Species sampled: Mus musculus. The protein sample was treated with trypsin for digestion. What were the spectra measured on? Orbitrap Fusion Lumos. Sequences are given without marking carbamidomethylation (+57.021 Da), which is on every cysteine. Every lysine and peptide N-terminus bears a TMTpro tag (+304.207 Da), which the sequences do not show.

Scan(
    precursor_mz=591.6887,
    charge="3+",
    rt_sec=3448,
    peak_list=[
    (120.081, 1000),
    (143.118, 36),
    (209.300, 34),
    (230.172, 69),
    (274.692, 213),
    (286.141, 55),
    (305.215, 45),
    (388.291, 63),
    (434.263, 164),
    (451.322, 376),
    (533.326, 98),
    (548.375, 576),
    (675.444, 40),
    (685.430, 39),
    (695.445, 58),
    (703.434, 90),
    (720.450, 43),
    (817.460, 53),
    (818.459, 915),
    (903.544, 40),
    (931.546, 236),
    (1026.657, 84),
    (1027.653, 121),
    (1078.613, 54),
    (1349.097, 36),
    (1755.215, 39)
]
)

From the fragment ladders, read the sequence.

Taking the precursor at m/z 591.6887 with its charge of 3+, we get a neutral mass of 1772.044 Da.

y ladder as read from the C-terminus, with water plus a proton (19.018) as the base:
y1 451.322: +432.304 = K(+304.21)
y2 548.375: +97.053 = P
y3 695.445: +147.070 = F
MH+ minus the last y ion: 1077.61 = unidentified residues

b series | from N-terminus | start H+ (1.007):
b1 434.263: +433.256 = E with the terminal +304.21
b2 533.326: +99.063 = V
b4 703.434: +170.108 = a gap, perhaps A + V, or G + L/I
b5 818.459: +115.025 = D
b6 931.546: +113.087 = L/I
b7 1078.613: +147.067 = F
Mass difference, last b ion to MH+ minus H2O: 676.43 = unidentified residues

These singly charged ions give only part of the sequence: EV(170.108 Da)DLFFPK. Any L could be I.

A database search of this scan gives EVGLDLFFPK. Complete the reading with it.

GL weighs 170.106, for the gap of 170.108.
Total: 1772.037 Da calculated, 1772.044 Da from the precursor.

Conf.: 0.99
Ions assigned: 451.32 is y1, 548.38 is y2, 274.69 is y2 2+, 695.45 is y3, 434.26 is b1, 533.33 is b2, 703.43 is b4, 818.46 is b5, 931.55 is b6, 1078.61 is b7, 685.43 is b4-H2O, 675.44 is a4, 286.14 is int(GLD), 120.08 is imm(F), 305.22 is whole tag